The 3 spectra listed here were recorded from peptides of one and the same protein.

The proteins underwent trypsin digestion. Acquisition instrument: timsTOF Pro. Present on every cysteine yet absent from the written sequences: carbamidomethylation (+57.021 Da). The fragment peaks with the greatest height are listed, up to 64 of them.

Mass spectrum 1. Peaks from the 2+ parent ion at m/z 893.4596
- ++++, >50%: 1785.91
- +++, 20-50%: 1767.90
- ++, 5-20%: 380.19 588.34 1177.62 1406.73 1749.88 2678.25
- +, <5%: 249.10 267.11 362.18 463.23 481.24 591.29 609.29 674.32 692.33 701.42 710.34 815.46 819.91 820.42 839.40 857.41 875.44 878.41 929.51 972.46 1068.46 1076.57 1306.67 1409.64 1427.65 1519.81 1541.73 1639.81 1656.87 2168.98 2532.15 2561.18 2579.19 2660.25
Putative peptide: EHITQTFNNINDLVK 99%
Peak labels:
m/z 588.34: y5
m/z 701.42: y6
m/z 815.46: y7
m/z 929.51: y8
m/z 1076.57: y9
m/z 1177.62: y10
m/z 1406.73: y12
m/z 1519.81: y13
m/z 1656.87: y14
m/z 267.11: b2
m/z 380.19: b3
m/z 481.24: b4
m/z 609.29: b5
m/z 710.34: b6
m/z 857.41: b7
m/z 1427.65: b12
m/z 1639.81: b14
m/z 249.10: b2-H2O
m/z 362.18: b3-H2O
m/z 463.23: b4-H2O
m/z 591.29: b5-H2O
m/z 692.33: b6-H2O
m/z 839.40: b7-H2O
m/z 1068.46: b9-NH3
m/z 1409.64: b12-H2O
m/z 1785.91: p

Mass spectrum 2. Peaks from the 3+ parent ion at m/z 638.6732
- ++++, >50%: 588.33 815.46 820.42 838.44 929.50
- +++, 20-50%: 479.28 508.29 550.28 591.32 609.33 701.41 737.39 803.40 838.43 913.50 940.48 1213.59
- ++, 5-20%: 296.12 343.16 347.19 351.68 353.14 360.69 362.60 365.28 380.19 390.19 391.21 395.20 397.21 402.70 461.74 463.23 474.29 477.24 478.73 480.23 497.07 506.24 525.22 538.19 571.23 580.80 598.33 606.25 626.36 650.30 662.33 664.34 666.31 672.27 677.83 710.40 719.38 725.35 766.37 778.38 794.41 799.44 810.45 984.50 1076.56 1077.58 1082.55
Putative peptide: KEHITQTFNNINDLVK 99%
Peak labels:
m/z 474.29: y4
m/z 588.33: y5
m/z 701.41: y6
m/z 815.46: y7
m/z 929.50: y8
m/z 1076.56: y9
m/z 395.20: b3
m/z 508.29: b4
m/z 609.33: b5
m/z 737.39: b6
m/z 838.44: b7
m/z 550.28: b9^2
m/z 1213.59: b10
m/z 778.38: b13^2
m/z 580.80: y10-NH3^2
m/z 591.32: b5-H2O
m/z 719.38: b6-H2O
m/z 360.69: b6-NH3^2
m/z 820.42: b7-H2O
m/z 343.16: internal IND
m/z 380.19: internal EHI

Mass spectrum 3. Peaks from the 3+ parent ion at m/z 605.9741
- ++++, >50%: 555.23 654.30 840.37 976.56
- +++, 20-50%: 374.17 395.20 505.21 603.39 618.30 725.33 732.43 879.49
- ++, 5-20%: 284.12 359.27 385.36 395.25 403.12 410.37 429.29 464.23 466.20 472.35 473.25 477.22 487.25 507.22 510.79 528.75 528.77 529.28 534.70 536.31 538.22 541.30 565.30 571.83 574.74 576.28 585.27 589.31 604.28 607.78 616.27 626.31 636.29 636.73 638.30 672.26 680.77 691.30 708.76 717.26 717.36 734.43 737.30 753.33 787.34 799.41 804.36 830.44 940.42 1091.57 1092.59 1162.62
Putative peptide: SHGICVADPFEMIVLK 99%
Peak labels:
m/z 359.27: y3
m/z 472.35: y4
m/z 603.39: y5
m/z 732.43: y6
m/z 879.49: y7
m/z 976.56: y8
m/z 1091.57: y9
m/z 1162.62: y10
m/z 395.20: b4
m/z 555.23: b5
m/z 654.30: b6
m/z 725.33: b7
m/z 840.37: b8
m/z 636.29: b6-H2O
m/z 626.31: a6
m/z 284.12: internal ADP
m/z 374.17: internal PFE
m/z 505.21: internal PFEM
m/z 717.36: internal PFEMIV

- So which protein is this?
  Complement C3 (A0A674B3H0, Salmo trutta).